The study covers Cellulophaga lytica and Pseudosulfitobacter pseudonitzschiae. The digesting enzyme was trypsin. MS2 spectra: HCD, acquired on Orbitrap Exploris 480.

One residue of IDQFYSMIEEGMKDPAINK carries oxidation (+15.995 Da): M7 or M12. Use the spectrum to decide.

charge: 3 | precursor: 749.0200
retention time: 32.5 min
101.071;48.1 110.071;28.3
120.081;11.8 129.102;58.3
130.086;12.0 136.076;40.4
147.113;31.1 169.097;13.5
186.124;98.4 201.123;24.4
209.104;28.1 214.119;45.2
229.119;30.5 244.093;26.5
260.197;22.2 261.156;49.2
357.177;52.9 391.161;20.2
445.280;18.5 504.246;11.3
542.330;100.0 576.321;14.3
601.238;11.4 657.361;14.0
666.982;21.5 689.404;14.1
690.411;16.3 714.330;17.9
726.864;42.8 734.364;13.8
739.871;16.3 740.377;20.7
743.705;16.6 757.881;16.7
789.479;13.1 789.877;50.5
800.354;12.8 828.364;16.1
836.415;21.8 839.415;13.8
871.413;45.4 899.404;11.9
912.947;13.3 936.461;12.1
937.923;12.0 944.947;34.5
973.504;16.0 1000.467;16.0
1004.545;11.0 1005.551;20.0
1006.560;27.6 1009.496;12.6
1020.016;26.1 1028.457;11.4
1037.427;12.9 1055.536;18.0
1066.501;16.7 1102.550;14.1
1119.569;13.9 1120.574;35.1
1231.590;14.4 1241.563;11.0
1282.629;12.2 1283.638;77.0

The signal assigned to y9 at 973.504, y10 at 1102.550 and y11 at 1231.590 is compatible with M7 and not with M12. The answer is M7, corresponding to IDQFYSM(ox)IEEGMKDPAINK.

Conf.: high, 90%
Fragment matches: 101.071 (immonium Q), 120.081 (immonium F), 129.102 (y1-H2O), 130.086 (y1-NH3), 136.076 (immonium Y), 147.113 (y1), 201.123 (a2), 229.119 (b2), 261.156 (y2), 357.177 (b3), 391.161 (int DQF), 445.280 (y4), 504.246 (b4), 542.330 (y5), 657.361 (y6), 757.881 (y14-CH4SO(2+)), 789.877 (y14(2+)), 839.415 (y15-CH4SO(2+)), 871.413 (y15(2+)), 912.947 (y16-CH4SO(2+)), 944.947 (y16(2+)), 973.504 (y9), 1000.467 (y17-NH3(2+)), 1066.501 (y18(2+)), 1102.550 (y10), 1231.590 (y11)
Probable second peptide in the scan: HAGDYGLNAENVDKDFGAIIK, charge 3, m/z 749.71; its peaks: 209.104 (b2), 260.197 (y2), 601.238 (b6), 828.364 (b8), 899.404 (b9), 1006.560 (y9), 1241.563 (b12)